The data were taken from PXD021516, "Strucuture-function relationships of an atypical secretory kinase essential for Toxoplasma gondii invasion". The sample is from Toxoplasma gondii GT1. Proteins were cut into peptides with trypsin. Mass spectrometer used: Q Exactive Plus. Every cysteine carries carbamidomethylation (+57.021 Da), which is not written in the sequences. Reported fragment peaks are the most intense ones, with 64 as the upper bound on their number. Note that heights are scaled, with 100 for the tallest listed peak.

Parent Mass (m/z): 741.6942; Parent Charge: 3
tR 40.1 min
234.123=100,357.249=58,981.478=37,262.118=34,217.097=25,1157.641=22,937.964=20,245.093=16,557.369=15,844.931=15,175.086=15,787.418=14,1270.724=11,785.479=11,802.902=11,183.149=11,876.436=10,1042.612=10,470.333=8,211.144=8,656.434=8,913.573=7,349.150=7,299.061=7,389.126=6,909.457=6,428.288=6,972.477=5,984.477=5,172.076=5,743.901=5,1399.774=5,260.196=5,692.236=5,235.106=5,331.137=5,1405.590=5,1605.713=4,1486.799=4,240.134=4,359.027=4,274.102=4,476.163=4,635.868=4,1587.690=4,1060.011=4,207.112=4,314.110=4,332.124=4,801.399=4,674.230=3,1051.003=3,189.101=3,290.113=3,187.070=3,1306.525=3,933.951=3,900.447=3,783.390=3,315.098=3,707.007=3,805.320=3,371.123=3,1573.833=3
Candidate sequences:
  NFSGEDSSEIDEKEVSLPIK (secure)
PTMs: none | Molecular formula: C95H151N23O38 | Theoretical neutral mass: 2222.0590 Da | Mass error: +0.8 ppm | Protein match: MIC2-associated protein M2AP (TGGT1_214940, A0A125YM06) | Organism: Toxoplasma gondii | Observed mass: 2222.061 Da
Peak labels:
ion	m/z
LP-CO internal	183.149
GE internal	187.070
FS-CO internal	207.112
LP internal	211.144
FS-H2O internal	217.097
a2	234.123
FS internal	235.106
b2-NH3	245.093
y2	260.196
b2	262.118
SGE internal	274.102
b3-H2O	331.137
b3-NH3	332.124
b3	349.150
y3	357.249
y4	470.333
y5	557.369
y11++	635.868
y6	656.434
y13++	743.901
y7	785.479
y14++	787.418
y15++	844.931
y16-H2O++	900.447
y16++	909.457
y8	913.573
y17++	937.964
y18-H2O++	972.477
y18++	981.478
y9	1042.612
y10	1157.641
y11	1270.724
y12	1399.774
y13	1486.799
y14	1573.833